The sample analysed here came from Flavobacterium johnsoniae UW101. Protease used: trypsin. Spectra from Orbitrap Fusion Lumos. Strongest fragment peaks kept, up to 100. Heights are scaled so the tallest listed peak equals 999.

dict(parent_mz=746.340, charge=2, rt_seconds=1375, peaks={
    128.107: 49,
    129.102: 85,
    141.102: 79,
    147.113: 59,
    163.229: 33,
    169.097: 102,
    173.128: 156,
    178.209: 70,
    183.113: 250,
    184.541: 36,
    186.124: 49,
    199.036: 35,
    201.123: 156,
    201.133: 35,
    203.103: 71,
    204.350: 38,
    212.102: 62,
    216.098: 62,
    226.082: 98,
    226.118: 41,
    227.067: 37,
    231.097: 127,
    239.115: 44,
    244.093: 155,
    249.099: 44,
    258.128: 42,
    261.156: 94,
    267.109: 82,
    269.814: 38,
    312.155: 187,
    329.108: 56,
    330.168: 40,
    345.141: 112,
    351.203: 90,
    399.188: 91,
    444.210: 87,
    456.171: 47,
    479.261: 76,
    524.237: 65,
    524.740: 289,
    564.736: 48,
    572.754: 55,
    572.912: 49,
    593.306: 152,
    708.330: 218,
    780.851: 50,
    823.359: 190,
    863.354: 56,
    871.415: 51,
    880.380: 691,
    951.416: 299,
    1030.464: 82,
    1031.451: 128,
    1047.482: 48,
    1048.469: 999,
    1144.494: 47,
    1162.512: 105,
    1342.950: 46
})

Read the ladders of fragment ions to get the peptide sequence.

The precursor ion at m/z 746.340 carries charge 2+, so its neutral mass is 1490.665 Da.

The y ions, taken from the C-terminus, build up from water plus a proton (19.018):
y1 147.113: +128.095 = K
y3 351.203: +204.090 = a gap consistent with F + G
y4 479.261: +128.058 = Q
y5 593.306: +114.045 = N
y6 708.330: +115.024 = D
y7 823.359: +115.029 = possibly D
y8 880.380: +57.021 = G
y9 951.416: +71.036 = A
y10 1048.469: +97.053 = P
y11 1162.512: +114.043 = N
Gap between the last y ion and the whole peptide (MH+): 329.16 = a stretch that the mass alone does not identify

b ions read from the N-terminal end; the starting point is a proton (1.007):
b2 201.123: +200.116 = a gap consistent with L/I + S, or T + V
b3 330.168: +129.045 = E
b4 444.210: +114.042 = N

Together the steps give [200.116]ENPAG[115.029]DNQ[204.090]K, with each open stretch written as its mass.

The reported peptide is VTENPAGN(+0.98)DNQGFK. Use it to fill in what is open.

The gap of 200.116 is VT, calculated 200.116.
The gap of 115.029 is N(+0.98), calculated 115.027.
The gap of 204.090 is GF, calculated 204.090.
Total: 1490.664 Da calculated, 1490.665 Da from the precursor.

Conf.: almost certain
Peaks accounted for: 129.102: y1-H2O | 141.102: internal PA-CO | 147.113: y1 | 169.097: internal PA | 173.128: a2 | 183.113: b2-H2O | 201.123: b2 | 203.103: internal TE-CO | 212.102: internal NP | 216.098: internal EN-CO | 226.082: internal EN-H2O | 226.118: internal PAG | 231.097: internal TE | 244.093: internal EN | 312.155: b3-H2O | 330.168: b3 | 345.141: internal TEN | 351.203: y3 | 444.210: b4 | 456.171: internal PAGN(+0.98)D | 479.261: y4 | 524.237: b5-NH3 | 524.740: y10 2+ | 572.754: y11-H2O 2+ | 593.306: y5 | 708.330: y6 | 823.359: y7 | 863.354: y8-NH3 | 880.380: y8 | 951.416: y9 | 1030.464: y10-H2O | 1031.451: y10-NH3 | 1048.469: y10 | 1144.494: y11-H2O | 1162.512: y11